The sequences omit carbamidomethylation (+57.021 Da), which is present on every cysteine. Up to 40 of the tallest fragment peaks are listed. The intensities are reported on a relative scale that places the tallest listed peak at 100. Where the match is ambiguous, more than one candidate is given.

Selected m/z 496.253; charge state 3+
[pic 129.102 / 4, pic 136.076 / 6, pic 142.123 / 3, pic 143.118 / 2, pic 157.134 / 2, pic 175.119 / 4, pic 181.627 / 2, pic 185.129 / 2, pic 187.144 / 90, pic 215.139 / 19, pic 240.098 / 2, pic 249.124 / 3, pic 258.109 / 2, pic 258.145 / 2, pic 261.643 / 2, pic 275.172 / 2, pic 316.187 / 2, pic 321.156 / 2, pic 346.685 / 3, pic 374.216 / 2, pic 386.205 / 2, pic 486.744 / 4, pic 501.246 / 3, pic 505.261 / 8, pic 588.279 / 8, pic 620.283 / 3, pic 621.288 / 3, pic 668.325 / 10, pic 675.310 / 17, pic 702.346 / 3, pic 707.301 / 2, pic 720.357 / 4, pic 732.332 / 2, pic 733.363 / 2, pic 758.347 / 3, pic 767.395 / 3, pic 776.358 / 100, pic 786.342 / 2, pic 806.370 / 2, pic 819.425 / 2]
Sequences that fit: {"FEDKTVVYTEQK": "90%"}
Theoretical neutral mass: 1485.7351 Da
Intensity explained: 16%
Cleavages seen: 5 of 11
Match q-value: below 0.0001
Precursor neutral mass: 1485.737 Da
Residues the ladder does not order: F1-T5, T9-E10, Q11-K12
Labelled peaks:
- 275.172: y2
- 505.261: y4
- 668.325: y5
- 767.395: y6
- 621.288: b5
- 720.357: b6
- 819.425: b7
- 129.102: y1-18
- 258.145: y2-17
- 386.205: y3-18
- 702.346: b6-18
- 249.124: a2
- 136.076: immonium Y
Apparently also in the isolation window: TITSSYYR (2+), giving y1 175.119, b2 215.139, b3 316.187, y3 501.246, y4 588.279, y5 675.310, y6 776.358

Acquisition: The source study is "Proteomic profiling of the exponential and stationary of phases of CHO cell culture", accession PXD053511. Sample organism: Cricetulus griseus. A non-antibody-producing CHO-K1GS cell line was grown in shake flasks to compare the proteome of exponential and stationary growth phases. Cells were harvested at 96 h (exponential, n = 4 flasks) and at 168 h (stationary, n = 4 flasks) after seeding. Proteins were cut into peptides with trypsin. Spectra were recorded on Orbitrap Eclipse using HCD fragmentation.